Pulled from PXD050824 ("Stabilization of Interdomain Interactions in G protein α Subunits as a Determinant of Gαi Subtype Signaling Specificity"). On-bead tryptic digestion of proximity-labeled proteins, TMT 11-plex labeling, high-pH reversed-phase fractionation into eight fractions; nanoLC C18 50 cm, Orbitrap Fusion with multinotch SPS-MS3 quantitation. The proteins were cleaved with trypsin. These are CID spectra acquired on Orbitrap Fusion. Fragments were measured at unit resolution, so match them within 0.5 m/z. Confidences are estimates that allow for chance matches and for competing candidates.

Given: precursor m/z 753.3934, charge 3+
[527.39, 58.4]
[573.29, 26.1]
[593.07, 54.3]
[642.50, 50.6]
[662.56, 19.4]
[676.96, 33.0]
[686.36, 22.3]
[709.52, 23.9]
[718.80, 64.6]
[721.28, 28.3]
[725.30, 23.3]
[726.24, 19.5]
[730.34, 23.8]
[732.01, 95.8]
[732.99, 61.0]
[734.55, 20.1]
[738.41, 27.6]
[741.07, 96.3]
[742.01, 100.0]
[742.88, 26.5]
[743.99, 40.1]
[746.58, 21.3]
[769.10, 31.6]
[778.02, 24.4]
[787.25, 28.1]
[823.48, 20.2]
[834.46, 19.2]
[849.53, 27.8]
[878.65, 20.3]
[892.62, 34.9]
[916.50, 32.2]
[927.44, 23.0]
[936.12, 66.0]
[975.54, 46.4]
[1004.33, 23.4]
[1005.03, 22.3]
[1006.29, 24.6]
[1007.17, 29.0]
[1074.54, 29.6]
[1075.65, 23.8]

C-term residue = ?
Arginine, written R.

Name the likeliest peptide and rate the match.
[TMT6plex]-STSTPNVHMVSTTLPVDSR
Confidence in the match: 99%

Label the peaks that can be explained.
{"527.39": "b8^2+", "573.29": "y5", "593.07": "b9^2+", "642.50": "b10^2+", "676.96": "b11-H2O^2+", "686.36": "y6", "721.28": "y13^2+", "778.02": "b13-H2O^2+", "834.46": "b14-H2O^2+", "916.50": "b7", "975.54": "y9", "1074.54": "y10", "1075.65": "y10 isotope"}

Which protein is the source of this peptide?
RAF proto-oncogene serine/threonine-protein kinase (RAF1, P04049), residues 257 to 275.